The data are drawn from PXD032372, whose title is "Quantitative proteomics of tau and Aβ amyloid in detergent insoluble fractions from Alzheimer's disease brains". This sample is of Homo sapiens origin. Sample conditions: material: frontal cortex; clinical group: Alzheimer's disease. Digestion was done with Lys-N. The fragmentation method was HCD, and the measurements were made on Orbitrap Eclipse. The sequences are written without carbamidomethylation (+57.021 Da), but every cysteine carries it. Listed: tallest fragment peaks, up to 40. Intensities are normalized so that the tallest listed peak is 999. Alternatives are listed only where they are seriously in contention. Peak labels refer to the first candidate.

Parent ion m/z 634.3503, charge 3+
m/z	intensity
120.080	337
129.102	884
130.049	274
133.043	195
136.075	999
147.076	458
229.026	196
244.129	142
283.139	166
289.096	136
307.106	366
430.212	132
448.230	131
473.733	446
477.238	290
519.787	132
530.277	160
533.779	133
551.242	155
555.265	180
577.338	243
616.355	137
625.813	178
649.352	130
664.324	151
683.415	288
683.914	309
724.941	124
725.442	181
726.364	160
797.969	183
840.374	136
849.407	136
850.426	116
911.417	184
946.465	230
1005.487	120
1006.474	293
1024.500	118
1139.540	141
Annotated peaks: y1 147.08; y2 307.11; b10^2+ 577.34; b12^2+ 683.42; b14^2+ 797.97; y1-NH3 130.05; y2-H2O 289.10; b13-H2O^2+ 724.94; b13-NH3^2+ 725.44; F immonium 120.08; C(cam) immonium 133.04; b12^2+ isotope 683.91
ID: KRPNKPLFTALVTQCQ (prob. 0.90)
Modifications: only the fixed ones | Theoretical neutral mass: 1900.0353 Da | Intensity explained: 33% | Backbone bonds with an ion: 4 of 15 | Precursor neutral mass: 1900.029 Da | Order not fixed by the main ion series: K1-A10, L11-V12, T13-Q14